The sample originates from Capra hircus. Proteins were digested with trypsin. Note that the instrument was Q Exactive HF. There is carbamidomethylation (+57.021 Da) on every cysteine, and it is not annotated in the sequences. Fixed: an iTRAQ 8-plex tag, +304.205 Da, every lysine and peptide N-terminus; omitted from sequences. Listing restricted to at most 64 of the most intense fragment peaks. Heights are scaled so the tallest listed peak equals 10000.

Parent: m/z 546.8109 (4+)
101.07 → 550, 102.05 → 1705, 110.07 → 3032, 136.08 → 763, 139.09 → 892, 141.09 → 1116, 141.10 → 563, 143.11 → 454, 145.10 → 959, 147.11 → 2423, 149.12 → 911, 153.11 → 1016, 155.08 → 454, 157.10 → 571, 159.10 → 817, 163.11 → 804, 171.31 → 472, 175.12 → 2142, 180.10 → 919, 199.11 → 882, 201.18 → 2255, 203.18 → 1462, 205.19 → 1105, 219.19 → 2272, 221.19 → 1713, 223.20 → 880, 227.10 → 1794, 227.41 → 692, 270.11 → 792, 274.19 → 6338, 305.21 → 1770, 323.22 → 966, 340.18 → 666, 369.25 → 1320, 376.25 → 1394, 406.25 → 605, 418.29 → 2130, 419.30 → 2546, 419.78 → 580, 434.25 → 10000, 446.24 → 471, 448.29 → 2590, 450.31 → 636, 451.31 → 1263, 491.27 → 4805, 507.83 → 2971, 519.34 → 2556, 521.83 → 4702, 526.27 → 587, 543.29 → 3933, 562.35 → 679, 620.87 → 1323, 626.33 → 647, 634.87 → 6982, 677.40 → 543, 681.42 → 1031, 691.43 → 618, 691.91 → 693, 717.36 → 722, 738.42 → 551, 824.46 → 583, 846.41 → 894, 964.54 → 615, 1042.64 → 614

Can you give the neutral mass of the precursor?
2183.214 Da = 4 × (m/z − 1.00728).

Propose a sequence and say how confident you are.
KTGFPEIIM[+15.9949]PGDVR
Posterior probability: 99%

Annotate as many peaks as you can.
  102.05 E immonium
  175.12 y1
  270.11 internal-PGD
  274.19 y2
  305.21 intact tag
  340.18 internal-PEI
  369.25 b1^2
  419.78 b2^2
  446.24 y4
  448.29 b3^2
  521.83 b4^2
  526.27 y5-NH3
  543.29 y5
  626.33 y6-CH4SO
  634.87 b6^2
  691.43 b7^2
  1042.64 b4

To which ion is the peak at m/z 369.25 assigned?
You are looking at b1^2 at m/z 369.25, which corresponds to the first residue (K), charge 2+.

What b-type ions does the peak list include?
b1, b2, b3, b4, b6 and b7.

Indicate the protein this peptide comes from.
Dedicator of cytokinesis protein 1 (A0A8C2SHS3), residues 493 to 506; it is shared, with other genes numbering 10.